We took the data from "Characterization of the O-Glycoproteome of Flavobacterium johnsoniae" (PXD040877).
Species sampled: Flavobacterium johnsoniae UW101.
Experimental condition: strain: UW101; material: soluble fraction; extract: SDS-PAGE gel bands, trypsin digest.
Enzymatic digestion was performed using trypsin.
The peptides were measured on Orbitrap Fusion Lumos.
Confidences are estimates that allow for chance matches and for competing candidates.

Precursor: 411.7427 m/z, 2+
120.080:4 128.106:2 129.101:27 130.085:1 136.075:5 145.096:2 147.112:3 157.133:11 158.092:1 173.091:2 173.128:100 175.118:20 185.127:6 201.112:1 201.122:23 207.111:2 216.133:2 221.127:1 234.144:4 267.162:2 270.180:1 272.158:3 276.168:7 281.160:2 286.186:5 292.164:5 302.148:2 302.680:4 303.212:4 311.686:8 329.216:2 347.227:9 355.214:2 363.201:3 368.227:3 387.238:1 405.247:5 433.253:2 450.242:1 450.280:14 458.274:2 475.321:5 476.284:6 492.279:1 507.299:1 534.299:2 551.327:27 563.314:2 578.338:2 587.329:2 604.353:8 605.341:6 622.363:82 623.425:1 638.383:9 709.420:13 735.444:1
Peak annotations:
| m/z | ion |
|---|---|
| 175.118 | y1 |
| 303.212 | y2 |
| 450.280 | y3 |
| 551.327 | y4 |
| 276.168 | y4++ |
| 622.363 | y5 |
| 311.686 | y5++ |
| 735.444 | y6 |
| 368.227 | y6++ |
| 201.122 | b2 |
| 272.158 | b3 |
| 158.092 | y1-NH3 |
| 286.186 | y2-NH3 |
| 433.253 | y3-NH3 |
| 534.299 | y4-NH3 |
| 267.162 | y4-H2O++ |
| 604.353 | y5-H2O |
| 605.341 | y5-NH3 |
| 302.680 | y5-H2O++ |
| 173.128 | a2 |
| 145.096 | int. AT-CO |
| 157.133 | int. LA-CO |
| 173.091 | int. AT |
| 185.127 | int. LA |
| 120.080 | F immonium |
Proposed peptide: SLATFKR
Reliability: 0.99
Other contenders: none in contention
PTMs: none; Molecular formula: C37H63N11O10; Theoretical neutral mass: 821.4759 Da; Mass error: -6.2 ppm; Backbone bonds with an ion: 6 of 6; Protein match: Helix-turn-helix-domain containing protein, AraC type (Fjoh_4000, A5FCR3); Position in protein: 201-207; Species: Flavobacterium johnsoniae; Neutral mass: 821.471 Da